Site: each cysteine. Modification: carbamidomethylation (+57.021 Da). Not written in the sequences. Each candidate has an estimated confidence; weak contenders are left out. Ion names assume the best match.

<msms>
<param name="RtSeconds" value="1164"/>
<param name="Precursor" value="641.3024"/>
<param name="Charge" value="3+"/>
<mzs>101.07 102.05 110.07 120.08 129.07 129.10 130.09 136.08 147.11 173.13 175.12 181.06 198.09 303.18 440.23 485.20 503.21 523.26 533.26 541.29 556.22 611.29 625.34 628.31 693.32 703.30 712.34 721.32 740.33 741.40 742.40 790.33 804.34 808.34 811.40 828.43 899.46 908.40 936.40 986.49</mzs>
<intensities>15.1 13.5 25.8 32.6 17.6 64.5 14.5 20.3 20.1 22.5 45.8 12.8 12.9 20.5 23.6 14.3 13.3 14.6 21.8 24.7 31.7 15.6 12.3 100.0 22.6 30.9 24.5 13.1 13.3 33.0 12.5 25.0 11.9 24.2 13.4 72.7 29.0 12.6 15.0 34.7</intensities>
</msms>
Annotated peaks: y1 (175.12), y2 (303.18), y3 (440.23), y4 (541.29), y5 (628.31), y6 (741.40), y7 (828.43), y8 (899.46), y9 (986.49), b4 (503.21), b6 (721.32), b7 (808.34), b8 (936.40), y5-NH3 (611.29), y7-NH3 (811.40), b4-H2O (485.20), b5-H2O (556.22), b6-H2O (703.30), b7-H2O (790.33), a1 (102.05), a8 (908.40), imm(Q) (101.07), imm(H) (110.07), imm(F) (120.08)
Peptide call: ECGRAFSQSASLSTHQR, probability 0.99
Molecular formula: C77H124N28O28S | Calculated monoisotopic mass: 1920.8861 Da | Mass error: -0.4 ppm | Matched intensity: 68% | Cleavages seen: 12 of 16 | Observed mass: 1920.885 Da

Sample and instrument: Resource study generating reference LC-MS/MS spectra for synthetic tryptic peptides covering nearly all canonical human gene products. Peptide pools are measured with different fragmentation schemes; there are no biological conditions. Experimental condition: run type: standard. The fragments were produced by HCD. The peptides are synthetic standards.